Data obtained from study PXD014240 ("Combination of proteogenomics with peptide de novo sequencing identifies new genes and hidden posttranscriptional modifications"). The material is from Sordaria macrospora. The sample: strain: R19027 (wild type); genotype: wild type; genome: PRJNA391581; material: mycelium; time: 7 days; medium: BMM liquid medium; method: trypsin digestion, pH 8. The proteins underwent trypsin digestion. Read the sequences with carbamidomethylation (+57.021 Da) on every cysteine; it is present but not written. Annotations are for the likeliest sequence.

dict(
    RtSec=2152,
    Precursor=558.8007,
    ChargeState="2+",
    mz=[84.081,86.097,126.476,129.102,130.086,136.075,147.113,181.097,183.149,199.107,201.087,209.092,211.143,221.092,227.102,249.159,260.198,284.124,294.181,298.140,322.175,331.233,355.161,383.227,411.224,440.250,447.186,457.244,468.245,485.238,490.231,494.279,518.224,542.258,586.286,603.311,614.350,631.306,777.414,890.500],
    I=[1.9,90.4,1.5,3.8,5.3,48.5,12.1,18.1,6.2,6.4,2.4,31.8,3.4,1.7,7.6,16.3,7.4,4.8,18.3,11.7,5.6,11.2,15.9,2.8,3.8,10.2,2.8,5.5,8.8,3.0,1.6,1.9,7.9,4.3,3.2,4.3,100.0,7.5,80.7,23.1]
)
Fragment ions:
147.11 y_1 +K
260.20 y_2 +I
331.23 y_3 +A
614.35 y_6 +GPE
777.41 y_7 +Y
890.50 y_8 +I
494.28 y_9++ +P
227.10 b_2 +EP
129.10 y_1-H2O
130.09 y_1-NH3
209.09 b_2-H2O
322.18 b_3-H2O
485.24 b_4-H2O
542.26 b_5-H2O
199.11 a_2
183.15 internal-PI-CO
201.09 internal-EA
211.14 internal-PI
221.09 internal-YG
284.12 internal-GPE
298.14 internal-PEA
355.16 internal-GPEA
411.22 internal-PEAI
447.19 internal-YGPE
84.08 imm. K-NH3
86.10 imm. L/I
136.08 imm. Y
First choice: EPIYGPEAIK
Reliability: 0.99
Next best: nothing close
Theoretical neutral mass: 1115.5863 Da
From protein: Survival factor 1 (SMACR_01812, A0A8S9A091)
Position in protein: 17-26
Species: Sordaria macrospora